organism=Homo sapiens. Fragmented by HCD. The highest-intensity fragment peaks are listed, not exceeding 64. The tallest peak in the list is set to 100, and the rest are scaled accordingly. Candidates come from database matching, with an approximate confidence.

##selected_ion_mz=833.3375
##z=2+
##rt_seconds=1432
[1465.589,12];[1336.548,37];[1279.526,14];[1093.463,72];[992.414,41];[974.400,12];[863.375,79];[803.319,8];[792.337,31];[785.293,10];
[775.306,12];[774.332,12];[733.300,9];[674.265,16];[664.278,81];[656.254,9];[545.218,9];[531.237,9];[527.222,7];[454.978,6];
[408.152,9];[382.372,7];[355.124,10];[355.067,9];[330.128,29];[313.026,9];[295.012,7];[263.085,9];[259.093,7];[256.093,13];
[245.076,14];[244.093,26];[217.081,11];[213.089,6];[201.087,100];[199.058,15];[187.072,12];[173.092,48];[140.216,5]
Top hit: AEEGGETEAQKEGSED 0.99
Mods: none | Calculated monoisotopic mass: 1664.6649 Da | Mass error: -2.7 ppm | Protein: SH3 domain-binding glutamic acid-rich protein (SH3BGR, P55822) | Residues: 172-187 | Species: Homo sapiens | Neutral mass: 1664.660 Da | Order taken from the database: A1-E2, G5-E6, K11-S14, E15-D16
Peak annotations: 201.087 -> b2 | 664.278 -> y6 | 863.375 -> y8 | 1093.463 -> y10 | 173.092 -> a2 | 992.414 -> y9 | 1336.548 -> y13 | 792.337 -> y7 | 330.128 -> b3 | 244.093 -> internal EGG | 674.265 -> b7 | 1279.526 -> y12 | 245.076 -> y2-H2O | 187.072 -> internal EG | 775.306 -> y7-NH3 | 974.400 -> y9-H2O | 1465.589 -> y14 | 774.332 -> y7-H2O | 217.081 -> internal SE | 785.293 -> b8-H2O | 656.254 -> b7-H2O | 263.085 -> y2 | 733.300 -> y14^2 | 259.093 -> internal EE